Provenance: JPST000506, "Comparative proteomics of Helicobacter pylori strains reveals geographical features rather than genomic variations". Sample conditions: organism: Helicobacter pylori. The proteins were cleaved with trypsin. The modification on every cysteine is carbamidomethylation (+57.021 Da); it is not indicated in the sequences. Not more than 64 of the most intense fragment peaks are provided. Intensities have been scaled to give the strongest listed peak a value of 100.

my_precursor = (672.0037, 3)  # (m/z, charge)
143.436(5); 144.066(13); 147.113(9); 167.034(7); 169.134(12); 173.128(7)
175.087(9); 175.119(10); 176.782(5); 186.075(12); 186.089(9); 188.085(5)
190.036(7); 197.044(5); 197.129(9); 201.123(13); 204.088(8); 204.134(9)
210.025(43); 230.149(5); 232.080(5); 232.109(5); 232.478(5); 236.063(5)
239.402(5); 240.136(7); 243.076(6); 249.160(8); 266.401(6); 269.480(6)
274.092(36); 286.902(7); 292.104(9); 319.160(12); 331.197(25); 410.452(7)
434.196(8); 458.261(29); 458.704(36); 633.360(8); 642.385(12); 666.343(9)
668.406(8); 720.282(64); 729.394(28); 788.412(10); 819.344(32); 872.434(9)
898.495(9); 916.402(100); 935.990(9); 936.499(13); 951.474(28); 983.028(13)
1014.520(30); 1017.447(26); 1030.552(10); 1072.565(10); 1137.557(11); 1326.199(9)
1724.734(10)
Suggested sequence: VTKEPISLETPVGNDDDGK
How sure: firm, 99%
Close rivals: none
Molecular formula: C85H140N22O34 | Mass error: -0.5 ppm | Explained intensity: 40% | Backbone bonds with an ion: 11 of 18 | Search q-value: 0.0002 | Protein match: RNA polymerase sigma factor RpoD (rpoD, P55993) | Location: 557-575 | Protein's organism: Helicobacter pylori | Measured neutral mass: 2012.989 Da | Residues the ladder does not order: V1-T2, K3-E4, P5-I6, S7-E9, G13-D15
Matched peaks: 147.113 (y1), 173.128 (a2), 201.123 (b2), 204.134 (y2), 319.160 (y3), 434.196 (y4), 458.261 (b4), 458.704 (y9^2), 668.406 (b6), 720.282 (y7), 819.344 (y8), 916.402 (y9), 1017.447 (y10)